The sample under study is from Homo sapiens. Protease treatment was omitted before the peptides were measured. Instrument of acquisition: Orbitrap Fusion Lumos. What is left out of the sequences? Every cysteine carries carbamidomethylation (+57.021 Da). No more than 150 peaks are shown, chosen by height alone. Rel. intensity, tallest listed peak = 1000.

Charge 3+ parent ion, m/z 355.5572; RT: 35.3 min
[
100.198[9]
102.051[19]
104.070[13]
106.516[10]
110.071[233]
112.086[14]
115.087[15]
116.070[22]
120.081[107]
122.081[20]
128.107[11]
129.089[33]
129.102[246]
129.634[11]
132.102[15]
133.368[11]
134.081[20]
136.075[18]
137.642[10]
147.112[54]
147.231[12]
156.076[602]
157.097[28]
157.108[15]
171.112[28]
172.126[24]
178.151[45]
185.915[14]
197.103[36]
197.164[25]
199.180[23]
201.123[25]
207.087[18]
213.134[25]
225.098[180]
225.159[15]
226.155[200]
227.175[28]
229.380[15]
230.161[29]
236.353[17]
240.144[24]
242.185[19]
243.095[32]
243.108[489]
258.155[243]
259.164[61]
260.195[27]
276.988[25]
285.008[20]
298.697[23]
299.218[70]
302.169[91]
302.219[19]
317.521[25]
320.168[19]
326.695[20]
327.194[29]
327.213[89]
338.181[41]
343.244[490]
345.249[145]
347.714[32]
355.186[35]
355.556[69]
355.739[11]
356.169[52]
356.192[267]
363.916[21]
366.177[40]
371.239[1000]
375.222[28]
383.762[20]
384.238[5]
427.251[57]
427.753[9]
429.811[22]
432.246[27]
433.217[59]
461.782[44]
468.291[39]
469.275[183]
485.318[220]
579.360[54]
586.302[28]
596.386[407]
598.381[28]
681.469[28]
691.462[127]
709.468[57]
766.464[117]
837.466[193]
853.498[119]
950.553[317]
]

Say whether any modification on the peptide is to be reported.
Negative.

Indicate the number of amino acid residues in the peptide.
9 amino acid residues.

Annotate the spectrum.
y1 156.076 | y2 243.108 | y4 469.275 | y6^2 347.714 | b2 258.155 | b3 371.239 | b4 468.291 | b5 596.386 | b5^2 298.697 | b6 709.468 | y2-H2O 225.098 | y3-H2O 338.181 | b2-H2O 240.144 | b5-NH3 579.360 | b6-H2O 691.462 | a2 230.161 | a3 343.244 | precursor^3 355.556 | IL-CO internal 199.180 | LS internal 201.123 | PK internal 226.155 | IL internal 227.175 | KI internal 242.185 | imm H 110.071 | imm R-NH3 112.086

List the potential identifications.
RTLPKILSH
Confidence: 0.99

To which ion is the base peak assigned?
The signal at m/z 371.239 is annotated b3: the first 3 residues (RTL), charge 1+.